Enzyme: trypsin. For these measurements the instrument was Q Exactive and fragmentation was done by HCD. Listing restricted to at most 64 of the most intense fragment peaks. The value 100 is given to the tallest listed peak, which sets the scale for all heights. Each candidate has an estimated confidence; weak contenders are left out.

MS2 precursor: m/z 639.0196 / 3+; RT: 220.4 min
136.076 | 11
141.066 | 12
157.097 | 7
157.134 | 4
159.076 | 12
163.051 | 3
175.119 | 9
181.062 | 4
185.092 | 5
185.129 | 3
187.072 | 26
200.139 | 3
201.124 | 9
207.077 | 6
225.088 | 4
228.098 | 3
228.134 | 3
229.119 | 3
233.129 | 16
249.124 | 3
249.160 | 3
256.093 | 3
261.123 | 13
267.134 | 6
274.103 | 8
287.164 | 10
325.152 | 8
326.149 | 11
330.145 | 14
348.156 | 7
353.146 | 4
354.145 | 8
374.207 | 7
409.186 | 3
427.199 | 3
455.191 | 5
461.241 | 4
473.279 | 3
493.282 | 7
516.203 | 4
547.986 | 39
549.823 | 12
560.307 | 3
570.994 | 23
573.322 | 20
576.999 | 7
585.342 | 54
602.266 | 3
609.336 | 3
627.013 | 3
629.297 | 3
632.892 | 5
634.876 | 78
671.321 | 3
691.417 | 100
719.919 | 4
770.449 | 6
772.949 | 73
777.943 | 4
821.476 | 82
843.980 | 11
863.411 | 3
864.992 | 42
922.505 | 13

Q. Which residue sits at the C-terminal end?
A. The residue is arginine (R).

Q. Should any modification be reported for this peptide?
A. No, there is none to report.

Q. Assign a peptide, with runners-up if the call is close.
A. ADSPYLVALALIDQGGRR
Confidence: confident, 99%

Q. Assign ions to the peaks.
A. y13++ (691.417) | y15++ (821.476) | y12++ (634.876) | y14++ (772.949) | y11++ (585.342) | y16++ (864.992) | y15+++ (547.986) | b2 (187.072) | y5 (573.322) | internal-PY-CO (233.129) | internal-SPY-H2O (330.145) | y17++ (922.505) | internal-PY (261.123) | a2 (159.076) | y10++ (549.823) | immonium Y (136.076) | y5++ (287.164) | y1 (175.119) | internal-ID-CO (201.124) | b3 (274.103) | internal-PYL (374.207) | y16+++ (576.999) | y9++ (493.282) | internal-SPY (348.156) | internal-SP-CO (157.097) | internal-SP (185.092) | internal-AL-CO (157.134) | b4-H2O (353.146) | internal-SPYL (461.241) | b3-H2O (256.093) | internal-ID (229.119) | y6-NH3 (671.321) | internal-PYLV (473.279) | internal-AL (185.129) | b6-H2O (629.297)